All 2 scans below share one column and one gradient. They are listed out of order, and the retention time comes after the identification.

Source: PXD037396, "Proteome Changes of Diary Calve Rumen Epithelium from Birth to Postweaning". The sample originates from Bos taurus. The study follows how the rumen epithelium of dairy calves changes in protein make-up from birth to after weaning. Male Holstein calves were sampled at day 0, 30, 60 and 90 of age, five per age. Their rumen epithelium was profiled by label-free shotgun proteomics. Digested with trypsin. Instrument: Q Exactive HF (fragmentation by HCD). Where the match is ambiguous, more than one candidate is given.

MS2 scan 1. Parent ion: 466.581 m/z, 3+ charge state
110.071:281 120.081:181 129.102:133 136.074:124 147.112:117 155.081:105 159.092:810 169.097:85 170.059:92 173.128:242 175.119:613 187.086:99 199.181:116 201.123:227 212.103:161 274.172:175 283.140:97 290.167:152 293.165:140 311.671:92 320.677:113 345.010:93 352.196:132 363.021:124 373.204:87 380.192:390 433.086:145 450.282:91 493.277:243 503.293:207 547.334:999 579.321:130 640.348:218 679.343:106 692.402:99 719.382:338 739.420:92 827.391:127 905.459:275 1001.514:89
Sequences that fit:
1. PGGPALWGDPFKR, 99%
Marked peaks: F immonium (120.081), b2 (155.081), W immonium (159.092), internal PA (169.097), y1 (175.119), b3 (212.103), y4 2+ (274.172), internal GGPA (283.140), a5 (352.196), b5 (380.192), y3 (450.282), b6 (493.277), y4 (547.334), y6 (719.382), y7 (905.459), y8-NH3 (1001.514)
Elution time: 42.1 minutes

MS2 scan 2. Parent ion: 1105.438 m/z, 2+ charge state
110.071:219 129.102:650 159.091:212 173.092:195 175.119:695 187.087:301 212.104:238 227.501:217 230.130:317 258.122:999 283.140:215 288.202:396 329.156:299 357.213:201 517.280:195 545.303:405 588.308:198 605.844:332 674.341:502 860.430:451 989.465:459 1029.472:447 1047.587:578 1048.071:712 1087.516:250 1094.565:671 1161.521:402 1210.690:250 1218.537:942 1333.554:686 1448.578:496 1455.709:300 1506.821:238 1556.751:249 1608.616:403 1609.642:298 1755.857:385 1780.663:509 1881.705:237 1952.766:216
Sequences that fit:
1. AWATGDC(+57.02)DN(+0.98)GGDEWEQEIR, 99%
Marked peaks: W immonium (159.091), internal AT (173.092), y1 (175.119), a2 (230.130), b2 (258.122), y2 (288.202), b3 (329.156), y4 (545.303), y5 (674.341), y6 (860.430), y7 (989.465), y9 (1161.521), y10 (1218.537), y11 (1333.554), y12 (1448.578), y13 (1608.616), y15 (1780.663), y16 (1881.705), y17 (1952.766)
Elution time: 42.0 minutes